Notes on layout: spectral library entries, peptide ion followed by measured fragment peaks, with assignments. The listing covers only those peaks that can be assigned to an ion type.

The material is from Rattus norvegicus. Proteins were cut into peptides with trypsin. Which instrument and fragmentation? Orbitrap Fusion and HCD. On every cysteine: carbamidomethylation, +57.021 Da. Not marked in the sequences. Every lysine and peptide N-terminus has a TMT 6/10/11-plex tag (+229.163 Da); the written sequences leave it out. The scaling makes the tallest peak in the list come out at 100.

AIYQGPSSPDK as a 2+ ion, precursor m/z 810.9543
136.075	8	Y immonium
230.170	100	intact tag
273.212	35	a1
292.129	3	internal-YQ
301.207	88	b1
376.276	55	y1
386.297	24	a2
414.291	55	b2
491.304	3	y2
549.360	12	a3
577.355	29	b3
588.355	36	y3
675.387	11	y4
677.418	9	a4
705.413	20	b4
762.431	13	b5
916.493	18	y7
918.526	3	a7
946.518	4	b7
1027.526	5	y8-NH3
1044.551	2	y8
1207.615	3	y9
Match confidence: near certain

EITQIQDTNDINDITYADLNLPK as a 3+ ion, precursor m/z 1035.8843
136.075	7	Y immonium
201.123	11	internal-DI-CO
202.082	3	internal-ND-CO
217.082	3	internal-DT
228.134	6	internal-IN
229.118	3	internal-DI
230.077	9	internal-ND
230.170	28	intact tag
244.093	3	internal-QD
331.125	5	internal-DTN
331.218	5	a1
343.161	9	internal-NDI
350.135	5	internal-YAD
359.213	19	b1
376.276	21	y1
444.302	5	a2
446.152	5	internal-DTND
472.297	20	b2
473.329	100	y2
555.334	5	b3-H2O
573.345	18	b3
586.413	10	y3
673.409	10	a4
683.392	9	b4-H2O
700.456	9	y4
701.404	54	b4
786.493	6	a5
813.540	4	y5
814.488	34	b5
928.568	5	y6
942.546	19	b6
999.604	4	y7
1057.573	15	b7
1158.619	4	b8
1387.691	8	b10
Match confidence: near certain